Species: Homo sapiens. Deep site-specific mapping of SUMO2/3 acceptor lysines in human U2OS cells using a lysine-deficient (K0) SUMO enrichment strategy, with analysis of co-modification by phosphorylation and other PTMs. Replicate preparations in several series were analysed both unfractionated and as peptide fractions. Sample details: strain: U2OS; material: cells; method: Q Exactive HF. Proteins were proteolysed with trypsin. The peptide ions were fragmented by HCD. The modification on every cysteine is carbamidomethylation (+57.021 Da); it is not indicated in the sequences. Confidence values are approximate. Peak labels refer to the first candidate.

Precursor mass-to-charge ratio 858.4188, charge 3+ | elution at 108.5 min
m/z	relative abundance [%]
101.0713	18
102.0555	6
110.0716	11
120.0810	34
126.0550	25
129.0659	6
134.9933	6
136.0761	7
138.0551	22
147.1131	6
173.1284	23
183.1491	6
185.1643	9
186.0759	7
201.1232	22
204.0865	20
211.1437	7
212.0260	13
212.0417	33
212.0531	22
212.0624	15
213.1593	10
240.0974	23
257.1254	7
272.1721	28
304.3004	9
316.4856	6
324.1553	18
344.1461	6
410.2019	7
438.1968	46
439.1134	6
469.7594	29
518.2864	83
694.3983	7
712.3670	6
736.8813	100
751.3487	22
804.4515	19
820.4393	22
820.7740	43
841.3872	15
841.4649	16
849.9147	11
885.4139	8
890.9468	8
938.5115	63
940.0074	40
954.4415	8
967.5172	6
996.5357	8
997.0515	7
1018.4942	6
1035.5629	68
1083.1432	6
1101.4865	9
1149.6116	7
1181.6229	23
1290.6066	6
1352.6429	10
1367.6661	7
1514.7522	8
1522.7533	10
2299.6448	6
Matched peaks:
  272.1721 y2 +PR
  841.4649 y7
  938.5115 y8 +P
  469.7594 y8²⁺
  1035.5629 y9 +P
  518.2864 y9²⁺
  1149.6116 y10 +N
  736.8813 y13²⁺ +PPE
  213.1593 b2 +VL
  885.4139 b8
  1101.4865 b10 +SE
  954.4415 b9-H2O
  185.1643 a2
  324.1553 int EPP
  344.1461 int LDD
  438.1968 int PPEN
  102.0555 Imm-E
Assignment: VLAELDDESEPPENPPPVLMEPR
Conf.: very likely
PTMs: none; Chemical formula: C112H177N27O40S; Calculated mass: 2572.2367 Da; Bonds covered: 8 of 22; From protein: Transcription factor 19 (TCF19, Q9Y242); Observed mass: 2572.235 Da; Stretches of unproven order: V1-L2, A3-E8, S9-E10, P11-E13, P17-E21, P22-R23